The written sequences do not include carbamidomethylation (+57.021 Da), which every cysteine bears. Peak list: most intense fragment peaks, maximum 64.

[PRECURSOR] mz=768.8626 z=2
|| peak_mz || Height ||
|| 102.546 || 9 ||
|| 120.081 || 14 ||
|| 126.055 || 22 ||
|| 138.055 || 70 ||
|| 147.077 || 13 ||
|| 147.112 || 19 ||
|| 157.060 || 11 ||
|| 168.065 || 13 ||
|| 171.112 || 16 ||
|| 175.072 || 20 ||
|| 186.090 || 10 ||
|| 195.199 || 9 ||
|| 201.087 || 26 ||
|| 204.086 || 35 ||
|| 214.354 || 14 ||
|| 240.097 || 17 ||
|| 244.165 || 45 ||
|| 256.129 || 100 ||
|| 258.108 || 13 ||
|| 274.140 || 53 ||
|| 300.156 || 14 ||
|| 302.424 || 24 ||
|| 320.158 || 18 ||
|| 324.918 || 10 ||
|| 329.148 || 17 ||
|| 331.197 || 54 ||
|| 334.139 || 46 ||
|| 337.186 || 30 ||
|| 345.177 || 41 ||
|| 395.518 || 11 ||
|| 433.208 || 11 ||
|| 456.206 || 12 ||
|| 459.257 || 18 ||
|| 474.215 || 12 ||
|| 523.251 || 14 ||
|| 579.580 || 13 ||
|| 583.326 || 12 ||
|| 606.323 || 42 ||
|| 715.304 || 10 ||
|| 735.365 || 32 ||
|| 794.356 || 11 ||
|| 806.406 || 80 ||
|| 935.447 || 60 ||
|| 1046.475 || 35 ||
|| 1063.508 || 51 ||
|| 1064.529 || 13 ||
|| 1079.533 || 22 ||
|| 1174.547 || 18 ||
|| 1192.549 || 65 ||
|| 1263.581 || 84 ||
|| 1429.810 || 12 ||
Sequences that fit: {"SSVAEQEAEFQSPK": 0.99}
Elemental formula: C65H101N17O26; Precursor error: +0.2 ppm; Share of listed intensity explained: 70%; Backbone bonds with an ion: 12 of 13; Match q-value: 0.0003; From protein: Inter-alpha-trypsin inhibitor heavy chain H4 (ITIH4, Q14624); Organism: Homo sapiens; Order not fixed by the main ion series: none
Assignments: immonium F at 120.081 | a2 at 147.077 | y1 at 147.112 | b2-H2O at 157.060 | internal VA at 171.112 | b2 at 175.072 | internal AE at 201.087 | internal EQ-H2O at 240.097 | y2 at 244.165 | b3-H2O at 256.129 | internal EQ at 258.108 | b3 at 274.140 | internal VAE at 300.156 | internal AEQ at 329.148 | y3 at 331.197 | b4 at 345.177 | b5-H2O at 456.206 | y4 at 459.257 | b5 at 474.215 | y9-H2O²⁺ at 523.251 | y5 at 606.323 | y6 at 735.365 | y7 at 806.406 | y8 at 935.447 | y9-NH3 at 1046.475 | y9 at 1063.508 | y10-H2O at 1174.547 | y10 at 1192.549 | y11 at 1263.581

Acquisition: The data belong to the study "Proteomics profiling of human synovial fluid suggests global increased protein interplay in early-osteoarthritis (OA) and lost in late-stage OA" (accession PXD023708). The sample was taken from Homo sapiens. The study profiles the synovial fluid proteome of patients with late-stage knee osteoarthritis (arthroplasty), early knee osteoarthritis (arthroscopy for degenerative meniscal tear) and deceased controls without knee osteoarthritis. It examines differential expression and protein co-expression across the groups. Samples were measured mainly by data-independent acquisition, with some data-dependent runs. Recorded for this sample: material: synovial fluid; clinical group: knee osteoarthritis. Cleaved with trypsin. Note that the data were acquired on Q Exactive HF-X with HCD fragmentation.